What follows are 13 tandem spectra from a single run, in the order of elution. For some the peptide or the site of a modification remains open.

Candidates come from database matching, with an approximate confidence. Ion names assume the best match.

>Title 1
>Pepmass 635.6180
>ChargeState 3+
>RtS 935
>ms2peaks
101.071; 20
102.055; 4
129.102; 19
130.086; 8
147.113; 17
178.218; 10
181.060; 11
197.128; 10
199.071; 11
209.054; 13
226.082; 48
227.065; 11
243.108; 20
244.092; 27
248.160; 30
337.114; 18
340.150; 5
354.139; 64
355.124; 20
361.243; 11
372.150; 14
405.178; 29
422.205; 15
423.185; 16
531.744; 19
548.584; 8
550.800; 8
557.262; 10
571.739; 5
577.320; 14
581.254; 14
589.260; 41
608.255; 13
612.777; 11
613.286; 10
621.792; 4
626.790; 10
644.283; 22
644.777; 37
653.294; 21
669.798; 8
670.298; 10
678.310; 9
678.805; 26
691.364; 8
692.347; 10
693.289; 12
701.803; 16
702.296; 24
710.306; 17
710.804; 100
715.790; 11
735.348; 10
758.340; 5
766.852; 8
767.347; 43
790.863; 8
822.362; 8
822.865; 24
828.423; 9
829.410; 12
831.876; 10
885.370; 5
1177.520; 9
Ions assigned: 147.113 is y1; 248.160 is y2; 361.243 is y3; 577.320 is y5; 691.364 is y6; 828.423 is y7; 531.744 is y9²⁺; 1177.520 is y10; 589.260 is y10²⁺; 653.294 is y11²⁺; 710.804 is y12²⁺; 767.347 is y13²⁺; 244.092 is b2; 372.150 is b3; 129.102 is y1-H2O; 130.086 is y1-NH3; 557.262 is y10-CH4SO²⁺; 644.283 is y11-H2O²⁺; 644.777 is y11-NH3²⁺; 678.805 is y12-CH4SO²⁺; 701.803 is y12-H2O²⁺; 702.296 is y12-NH3²⁺; 735.348 is y13-CH4SO²⁺; 758.340 is y13-H2O²⁺; 822.362 is y14-H2O²⁺; 822.865 is y14-NH3²⁺; 226.082 is b2-H2O; 227.065 is b2-NH3; 354.139 is b3-H2O; 355.124 is b3-NH3; 710.306 is b6-H2O; 102.055 is a1; 243.108 is internal-NQ; 101.071 is imm. Q
Potential peptides: {"ENQIDQN(deam)SM(ox)HNSEITK": "75%", "ENQIDQNSM(ox)HN(deam)SEITK": "15%"}
The fragments leave the site open.

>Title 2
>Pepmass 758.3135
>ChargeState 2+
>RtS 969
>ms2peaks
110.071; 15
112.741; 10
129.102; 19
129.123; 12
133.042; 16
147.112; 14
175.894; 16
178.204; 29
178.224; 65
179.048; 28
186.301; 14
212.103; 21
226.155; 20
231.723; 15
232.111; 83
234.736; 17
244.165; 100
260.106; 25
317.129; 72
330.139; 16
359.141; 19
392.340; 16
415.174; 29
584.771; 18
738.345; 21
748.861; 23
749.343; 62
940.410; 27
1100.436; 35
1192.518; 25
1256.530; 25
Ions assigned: 147.112 is y1; 738.345 is y8; 940.410 is y10; 1100.436 is y11; 1256.530 is y13; 260.106 is b2; 317.129 is b3; 129.102 is y1-H2O; 1192.518 is y13-CH4SO; 133.042 is a1; 232.111 is a2
Potential peptides: {"C(cam)VGVC(cam)SDGAASM(ox)TGK": "90%"}
Precursor mass error: -2.6 ppm

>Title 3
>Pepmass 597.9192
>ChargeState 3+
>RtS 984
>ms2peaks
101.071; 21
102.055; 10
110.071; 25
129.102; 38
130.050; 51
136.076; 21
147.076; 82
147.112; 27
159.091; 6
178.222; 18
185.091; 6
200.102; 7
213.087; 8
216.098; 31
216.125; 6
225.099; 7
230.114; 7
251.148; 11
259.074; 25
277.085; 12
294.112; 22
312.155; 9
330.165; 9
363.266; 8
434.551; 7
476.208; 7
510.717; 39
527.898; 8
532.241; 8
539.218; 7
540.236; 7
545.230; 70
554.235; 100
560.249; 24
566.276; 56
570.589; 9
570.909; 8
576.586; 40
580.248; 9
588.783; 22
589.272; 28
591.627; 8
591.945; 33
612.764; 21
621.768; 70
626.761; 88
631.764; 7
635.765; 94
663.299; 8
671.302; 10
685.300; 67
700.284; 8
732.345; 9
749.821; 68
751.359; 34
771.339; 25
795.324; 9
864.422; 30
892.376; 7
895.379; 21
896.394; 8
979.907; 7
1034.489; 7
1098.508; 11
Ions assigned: 147.076 is y1; 294.112 is y2; 216.098 is b2; 732.345 is b6; 892.376 is b7; 510.717 is b8²⁺; 554.235 is b9²⁺; 635.765 is b10²⁺; 749.821 is b12²⁺; 130.050 is y1-NH3; 230.114 is y2-CH4SO; 277.085 is y2-NH3; 312.155 is b3-NH3; 545.230 is b9-H2O²⁺; 626.761 is b10-H2O²⁺; 576.586 is prec-CH4SO³⁺; 251.148 is internal-IH; 539.218 is internal-YVEM(ox); 101.071 is imm. Q; 102.055 is imm. E; 110.071 is imm. H; 136.076 is imm. Y
Potential peptides: {"TNIHEHC(cam)QSYVEM(ox)Q": "99%"}
Precursor mass error: +0.3 ppm

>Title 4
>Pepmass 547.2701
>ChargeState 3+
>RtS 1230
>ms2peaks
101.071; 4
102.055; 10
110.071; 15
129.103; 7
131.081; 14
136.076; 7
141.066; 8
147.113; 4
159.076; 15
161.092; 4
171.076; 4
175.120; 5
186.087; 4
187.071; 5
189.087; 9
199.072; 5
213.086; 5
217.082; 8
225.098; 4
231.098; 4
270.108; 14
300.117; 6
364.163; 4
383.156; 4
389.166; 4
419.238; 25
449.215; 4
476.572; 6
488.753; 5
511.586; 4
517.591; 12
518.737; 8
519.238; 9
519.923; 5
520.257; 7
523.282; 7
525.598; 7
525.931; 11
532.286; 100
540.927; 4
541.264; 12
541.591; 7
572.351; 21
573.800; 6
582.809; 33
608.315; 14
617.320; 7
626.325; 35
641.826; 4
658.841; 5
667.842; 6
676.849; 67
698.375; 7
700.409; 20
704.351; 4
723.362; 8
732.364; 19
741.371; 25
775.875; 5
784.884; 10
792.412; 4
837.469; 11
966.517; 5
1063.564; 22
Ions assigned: 175.120 is y1; 572.351 is y6; 700.409 is y7; 837.469 is y8; 419.238 is y8²⁺; 966.517 is y9; 1063.564 is y10; 532.286 is y10²⁺; 582.809 is y11²⁺; 626.325 is y12²⁺; 676.849 is y13²⁺; 741.371 is y14²⁺; 784.884 is y15²⁺; 159.076 is b2; 389.166 is b4; 523.282 is y10-H2O²⁺; 573.800 is y11-H2O²⁺; 617.320 is y12-H2O²⁺; 667.842 is y13-H2O²⁺; 732.364 is y14-H2O²⁺; 775.875 is y15-H2O²⁺; 141.066 is b2-H2O; 270.108 is b3-H2O; 131.081 is a2; 541.264 is prec-H2O³⁺; 541.591 is prec-NH3³⁺; 161.092 is internal-TS-CO; 171.076 is internal-TS-H2O; 186.087 is internal-QG; 189.087 is internal-TS; 199.072 is internal-SE-H2O; 213.086 is internal-ET-H2O; 217.082 is internal-SE; 231.098 is internal-ET; 364.163 is internal-PEH; 101.071 is imm. Q; 102.055 is imm. E; 110.071 is imm. H
Potential peptides: {"ASETSTPEHQGGGLLR": "90%"}
Precursor mass error: -4.7 ppm

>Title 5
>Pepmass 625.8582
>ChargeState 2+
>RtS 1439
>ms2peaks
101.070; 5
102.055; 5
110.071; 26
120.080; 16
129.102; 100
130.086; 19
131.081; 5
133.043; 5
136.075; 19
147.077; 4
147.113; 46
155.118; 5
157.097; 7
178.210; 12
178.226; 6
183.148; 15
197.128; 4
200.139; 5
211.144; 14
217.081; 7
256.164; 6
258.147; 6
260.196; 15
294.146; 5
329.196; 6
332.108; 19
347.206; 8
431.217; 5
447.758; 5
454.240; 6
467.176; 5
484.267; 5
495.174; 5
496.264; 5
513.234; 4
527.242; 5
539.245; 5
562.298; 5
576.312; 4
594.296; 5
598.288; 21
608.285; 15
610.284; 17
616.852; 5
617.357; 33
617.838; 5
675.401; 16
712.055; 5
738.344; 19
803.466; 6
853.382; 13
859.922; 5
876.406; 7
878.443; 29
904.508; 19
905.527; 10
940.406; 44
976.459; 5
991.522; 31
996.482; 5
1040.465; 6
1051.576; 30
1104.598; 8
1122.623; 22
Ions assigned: 147.113 is y1; 260.196 is y2; 675.401 is y6; 803.466 is y7; 904.508 is y8; 1051.576 is y9; 1122.623 is y10; 200.139 is b2; 347.206 is b3; 576.312 is b5; 878.443 is b8; 991.522 is b9; 496.264 is b9²⁺; 1104.598 is b10; 129.102 is y1-H2O; 130.086 is y1-NH3; 329.196 is b3-H2O; 616.852 is prec-H2O²⁺; 101.070 is imm. Q; 120.080 is imm. F; 905.527 is y8+i
Potential peptides: {"KAFTQSTNLIK": "99%"}
Precursor mass error: -1.0 ppm

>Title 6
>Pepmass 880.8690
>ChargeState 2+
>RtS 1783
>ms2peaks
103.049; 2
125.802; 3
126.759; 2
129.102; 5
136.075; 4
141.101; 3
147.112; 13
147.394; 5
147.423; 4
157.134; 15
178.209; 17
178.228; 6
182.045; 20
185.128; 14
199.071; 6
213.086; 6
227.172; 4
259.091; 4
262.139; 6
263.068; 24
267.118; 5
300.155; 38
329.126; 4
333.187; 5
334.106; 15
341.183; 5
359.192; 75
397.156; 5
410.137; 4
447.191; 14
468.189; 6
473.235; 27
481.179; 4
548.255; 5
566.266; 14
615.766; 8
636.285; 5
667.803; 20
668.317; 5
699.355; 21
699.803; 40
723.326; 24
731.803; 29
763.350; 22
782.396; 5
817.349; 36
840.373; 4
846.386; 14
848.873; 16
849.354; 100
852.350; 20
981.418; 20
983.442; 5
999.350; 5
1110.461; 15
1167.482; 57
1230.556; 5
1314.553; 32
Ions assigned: 147.112 is y1; 262.139 is y2; 359.192 is y3; 473.235 is y4; 636.285 is y5; 723.326 is y6; 981.418 is y8; 1110.461 is y9; 1167.482 is y10; 1314.553 is y11; 185.128 is b2; 300.155 is b3; 447.191 is b4; 129.102 is y1-H2O; 341.183 is y3-H2O; 157.134 is a2; 848.873 is prec-CH4SO²⁺; 213.086 is internal-PD; 259.091 is internal-EE; 263.068 is internal-DM(ox); 334.106 is internal-ADM(ox); 410.137 is internal-DM(ox)F; 481.179 is internal-ADM(ox)F; 136.075 is imm. Y
Potential peptides: {"LADM(ox)FGEEESYNPDK": "99%"}
Precursor mass error: -0.7 ppm

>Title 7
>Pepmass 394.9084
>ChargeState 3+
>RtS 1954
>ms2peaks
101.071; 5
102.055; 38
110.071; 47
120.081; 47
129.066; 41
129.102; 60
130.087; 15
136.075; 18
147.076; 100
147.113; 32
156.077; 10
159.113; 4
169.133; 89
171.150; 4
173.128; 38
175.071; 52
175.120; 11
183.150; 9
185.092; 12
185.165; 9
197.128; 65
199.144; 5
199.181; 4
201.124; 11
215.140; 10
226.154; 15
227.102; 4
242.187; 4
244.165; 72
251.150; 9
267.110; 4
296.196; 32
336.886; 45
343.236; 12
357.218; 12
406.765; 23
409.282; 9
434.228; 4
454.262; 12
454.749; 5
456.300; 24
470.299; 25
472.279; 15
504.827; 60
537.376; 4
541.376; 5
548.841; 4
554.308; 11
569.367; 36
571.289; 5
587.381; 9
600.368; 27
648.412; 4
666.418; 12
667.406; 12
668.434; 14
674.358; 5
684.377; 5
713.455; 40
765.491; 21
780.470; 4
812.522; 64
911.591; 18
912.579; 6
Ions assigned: 147.113 is y1; 244.165 is y2; 343.236 is y3; 472.279 is y4; 600.368 is y5; 713.455 is y6; 812.522 is y7; 406.765 is y7²⁺; 911.591 is y8; 456.300 is y8²⁺; 504.827 is y9²⁺; 336.886 is y9³⁺; 175.071 is b2; 129.102 is y1-H2O; 130.087 is y1-NH3; 226.154 is y2-H2O; 454.262 is y4-H2O; 147.076 is a2; 169.133 is internal-PV-CO; 171.150 is internal-VV-CO; 185.092 is internal-SP; 197.128 is internal-PV; 199.144 is internal-VV; 242.187 is internal-LK; 296.196 is internal-PVV; 357.218 is internal-KEV; 409.282 is internal-PVVL; 470.299 is internal-VLKE; 537.376 is internal-PVVLK; 666.418 is internal-PVVLKE; 102.055 is imm. E; 912.579 is y8+i
Potential peptides: {"SSPVVLKEVPK": "99%"}
Precursor mass error: +1.2 ppm

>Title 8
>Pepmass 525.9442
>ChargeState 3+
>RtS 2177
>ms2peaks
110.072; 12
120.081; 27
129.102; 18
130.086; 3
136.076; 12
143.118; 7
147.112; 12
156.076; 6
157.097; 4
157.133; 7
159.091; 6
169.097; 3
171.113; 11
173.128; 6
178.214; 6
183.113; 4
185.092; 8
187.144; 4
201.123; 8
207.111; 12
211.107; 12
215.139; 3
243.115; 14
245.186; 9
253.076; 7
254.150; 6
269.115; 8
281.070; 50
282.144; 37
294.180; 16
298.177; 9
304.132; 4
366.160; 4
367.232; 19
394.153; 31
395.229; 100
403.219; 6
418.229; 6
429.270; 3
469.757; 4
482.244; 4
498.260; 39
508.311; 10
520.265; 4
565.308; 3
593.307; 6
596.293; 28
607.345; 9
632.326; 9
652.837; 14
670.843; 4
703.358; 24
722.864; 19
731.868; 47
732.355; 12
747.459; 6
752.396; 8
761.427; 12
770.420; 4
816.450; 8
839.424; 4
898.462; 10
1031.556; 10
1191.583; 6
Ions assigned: 147.112 is y1; 294.180 is y2; 607.345 is y5; 1031.556 is y9; 1191.583 is y10; 596.293 is y10²⁺; 652.837 is y11²⁺; 129.102 is y1-H2O; 130.086 is y1-NH3; 254.150 is b3-H2O; 367.232 is b4-H2O; 520.265 is prec-NH3³⁺; 110.072 is imm. H; 120.081 is imm. F
Potential peptides: {"GTLLC(cam)STHVLAEFK": "75%", "GLTLC(cam)STHVLAEFK": "20%"}
Two adjacent residues could be the other way round.

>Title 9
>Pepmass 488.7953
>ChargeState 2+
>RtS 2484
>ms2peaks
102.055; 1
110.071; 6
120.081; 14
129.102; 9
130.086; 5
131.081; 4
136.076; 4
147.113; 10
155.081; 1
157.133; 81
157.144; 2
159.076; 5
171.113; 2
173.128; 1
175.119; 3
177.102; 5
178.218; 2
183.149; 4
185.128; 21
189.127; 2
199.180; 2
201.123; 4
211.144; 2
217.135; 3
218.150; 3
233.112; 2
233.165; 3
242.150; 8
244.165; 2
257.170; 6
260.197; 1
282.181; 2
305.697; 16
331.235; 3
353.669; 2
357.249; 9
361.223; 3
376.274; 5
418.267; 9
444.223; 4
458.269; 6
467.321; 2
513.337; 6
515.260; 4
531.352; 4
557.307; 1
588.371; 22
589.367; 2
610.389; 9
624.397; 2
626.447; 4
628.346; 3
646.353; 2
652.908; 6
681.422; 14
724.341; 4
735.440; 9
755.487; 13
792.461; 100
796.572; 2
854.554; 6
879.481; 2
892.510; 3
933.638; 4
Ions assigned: 147.113 is y1; 218.150 is y2; 331.235 is y3; 418.267 is y4; 531.352 is y5; 588.371 is y6; 735.440 is y7; 792.461 is y8; 185.128 is b2; 242.150 is b3; 646.353 is b7; 129.102 is y1-H2O; 130.086 is y1-NH3; 201.123 is y2-NH3; 513.337 is y5-H2O; 257.170 is y5-H2O²⁺; 628.346 is b7-H2O; 157.133 is a2; 171.113 is internal-IG; 120.081 is imm. F; 589.367 is y6+i
Potential peptides: {"AIGFGISLAK": "99%"}
Precursor mass error: +0.7 ppm

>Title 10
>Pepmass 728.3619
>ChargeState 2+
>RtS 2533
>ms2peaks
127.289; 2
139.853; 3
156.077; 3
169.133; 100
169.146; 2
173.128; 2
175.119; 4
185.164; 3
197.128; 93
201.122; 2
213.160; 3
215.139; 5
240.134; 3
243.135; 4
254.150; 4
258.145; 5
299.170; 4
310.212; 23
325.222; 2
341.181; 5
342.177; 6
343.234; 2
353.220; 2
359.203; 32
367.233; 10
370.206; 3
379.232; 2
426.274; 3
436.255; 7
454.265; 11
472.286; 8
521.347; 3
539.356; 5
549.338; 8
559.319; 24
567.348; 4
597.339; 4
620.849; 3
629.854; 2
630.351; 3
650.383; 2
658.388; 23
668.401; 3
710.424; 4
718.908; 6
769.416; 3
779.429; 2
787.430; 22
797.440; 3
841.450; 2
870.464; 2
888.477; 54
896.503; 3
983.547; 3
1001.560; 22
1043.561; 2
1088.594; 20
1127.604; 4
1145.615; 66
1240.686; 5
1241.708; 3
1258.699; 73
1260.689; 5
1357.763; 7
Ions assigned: 156.077 is y1; 370.206 is y3; 597.339 is y5; 710.424 is y6; 841.450 is y7; 243.135 is b2; 215.139 is a2
Potential peptides: {"LEENEMINLTLH": "85%"}
Precursor mass error: +1.2 ppm

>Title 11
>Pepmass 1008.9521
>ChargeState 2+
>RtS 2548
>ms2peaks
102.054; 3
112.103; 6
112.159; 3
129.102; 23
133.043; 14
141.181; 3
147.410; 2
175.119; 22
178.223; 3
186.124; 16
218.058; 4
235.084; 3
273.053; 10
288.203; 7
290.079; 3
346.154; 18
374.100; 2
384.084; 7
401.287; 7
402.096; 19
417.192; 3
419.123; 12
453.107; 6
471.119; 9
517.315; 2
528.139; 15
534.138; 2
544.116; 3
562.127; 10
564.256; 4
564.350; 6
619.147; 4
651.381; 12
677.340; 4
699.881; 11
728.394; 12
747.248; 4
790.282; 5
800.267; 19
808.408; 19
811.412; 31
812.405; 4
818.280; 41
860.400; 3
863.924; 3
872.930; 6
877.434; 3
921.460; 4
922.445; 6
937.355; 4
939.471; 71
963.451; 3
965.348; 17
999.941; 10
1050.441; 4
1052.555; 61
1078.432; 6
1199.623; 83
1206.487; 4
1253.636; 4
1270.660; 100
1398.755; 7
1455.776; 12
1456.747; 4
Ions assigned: 175.119 is y1; 288.203 is y2; 401.287 is y3; 564.350 is y4; 651.381 is y5; 811.412 is y6; 939.471 is y7; 1052.555 is y8; 1199.623 is y9; 1270.660 is y10; 1398.755 is y11; 699.881 is y11²⁺; 1455.776 is y12; 728.394 is y12²⁺; 808.408 is y13²⁺; 872.930 is y14²⁺; 273.053 is b2; 402.096 is b3; 562.127 is b4; 619.147 is b5; 747.248 is b6; 818.280 is b7; 965.348 is b8; 1078.432 is b9; 1206.487 is b10; 921.460 is y7-H2O; 922.445 is y7-NH3; 1253.636 is y10-NH3; 863.924 is y14-H2O²⁺; 384.084 is b3-H2O; 544.116 is b4-H2O; 800.267 is b7-H2O; 374.100 is a3; 534.138 is a4; 790.282 is a7; 937.355 is a8; 1050.441 is a9; 999.941 is prec-H2O²⁺; 186.124 is internal-GK; 218.058 is internal-C(cam)G; 290.079 is internal-EC(cam); 346.154 is internal-C(cam)GK; 417.192 is internal-C(cam)GKA; 419.123 is internal-EEC(cam); 102.054 is imm. E; 133.043 is imm. C(cam); 812.405 is y6+i
Potential peptides: {"C(pyrocam)EEC(cam)GKAFIQC(cam)SYLIR": "75%"}

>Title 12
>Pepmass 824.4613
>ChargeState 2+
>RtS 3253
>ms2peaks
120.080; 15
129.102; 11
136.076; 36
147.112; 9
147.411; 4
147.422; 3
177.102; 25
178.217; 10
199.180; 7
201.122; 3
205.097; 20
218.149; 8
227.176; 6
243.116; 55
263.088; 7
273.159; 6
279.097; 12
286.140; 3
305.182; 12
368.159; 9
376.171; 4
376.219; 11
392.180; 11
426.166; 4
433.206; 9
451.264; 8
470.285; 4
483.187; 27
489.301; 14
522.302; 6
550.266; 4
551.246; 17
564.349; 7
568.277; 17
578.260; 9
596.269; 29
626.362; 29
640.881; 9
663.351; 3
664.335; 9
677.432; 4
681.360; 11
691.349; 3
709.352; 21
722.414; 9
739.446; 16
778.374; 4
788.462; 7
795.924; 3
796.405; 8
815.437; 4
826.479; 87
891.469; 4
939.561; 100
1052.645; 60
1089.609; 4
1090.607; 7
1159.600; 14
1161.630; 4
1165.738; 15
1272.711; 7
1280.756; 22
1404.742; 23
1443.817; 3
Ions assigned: 147.112 is y1; 218.149 is y2; 305.182 is y3; 376.219 is y4; 489.301 is y5; 626.362 is y6; 739.446 is y7; 826.479 is y8; 939.561 is y9; 470.285 is y9²⁺; 1052.645 is y10; 1165.738 is y11; 1280.756 is y12; 640.881 is y12²⁺; 1443.817 is y13; 722.414 is y13²⁺; 205.097 is b2; 368.159 is b3; 483.187 is b4; 596.269 is b5; 709.352 is b6; 1159.600 is b10; 1272.711 is b11; 129.102 is y1-H2O; 201.122 is y2-NH3; 578.260 is b5-H2O; 691.349 is b6-H2O; 891.469 is b8-H2O; 177.102 is a2; 568.277 is a5; 681.360 is a6; 199.180 is internal-LL-CO; 227.176 is internal-LL; 279.097 is internal-YD; 392.180 is internal-YDL; 426.166 is internal-FYD; 451.264 is internal-ISIH; 120.080 is imm. F; 136.076 is imm. Y
Potential peptides: {"GFYDLLISIHLASAK": "99%"}
Precursor mass error: +2.9 ppm

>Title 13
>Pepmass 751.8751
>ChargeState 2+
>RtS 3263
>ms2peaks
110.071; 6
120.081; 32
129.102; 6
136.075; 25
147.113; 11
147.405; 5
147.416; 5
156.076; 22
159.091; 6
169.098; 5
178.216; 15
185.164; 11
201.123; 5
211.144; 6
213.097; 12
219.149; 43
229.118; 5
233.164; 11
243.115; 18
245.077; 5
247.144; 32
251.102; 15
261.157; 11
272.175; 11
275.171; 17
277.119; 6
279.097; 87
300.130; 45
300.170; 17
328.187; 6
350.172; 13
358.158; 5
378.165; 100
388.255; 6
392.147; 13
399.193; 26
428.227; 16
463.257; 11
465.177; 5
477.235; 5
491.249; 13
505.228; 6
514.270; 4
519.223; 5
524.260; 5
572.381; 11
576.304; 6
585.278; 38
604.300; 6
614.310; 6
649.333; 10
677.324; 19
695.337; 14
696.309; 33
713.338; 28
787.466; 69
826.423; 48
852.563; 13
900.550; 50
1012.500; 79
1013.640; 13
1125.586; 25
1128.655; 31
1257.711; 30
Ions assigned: 156.076 is y1; 213.097 is y2; 300.130 is y3; 399.193 is y4; 585.278 is y5; 713.338 is y6; 826.423 is y7; 1012.500 is y8; 1125.586 is y9; 279.097 is b2; 378.165 is b3; 491.249 is b4; 677.324 is b5; 695.337 is y6-H2O; 696.309 is y6-NH3; 251.102 is a2; 350.172 is a3; 463.257 is a4; 649.333 is a5; 272.175 is internal-IW-CO; 300.170 is internal-IW; 328.187 is internal-DVI; 428.227 is internal-WIQ; 514.270 is internal-DVIW; 614.310 is internal-WIQW; 110.071 is imm. H; 136.075 is imm. Y; 159.091 is imm. W
Potential peptides: {"YDVIWIQWVSGH": "99%"}
Precursor mass error: +0.2 ppm

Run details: Synthetic tryptic peptide pools, 1 h LC gradient, Orbitrap Fusion Lumos, DDA with HCD, ion trap CID, ETD fragmentation methods. Recorded for this sample: run type: standard; material: synthetic tryptic peptide pool. Tandem mass spectra were obtained by HCD. These are synthetic peptides, not a digest.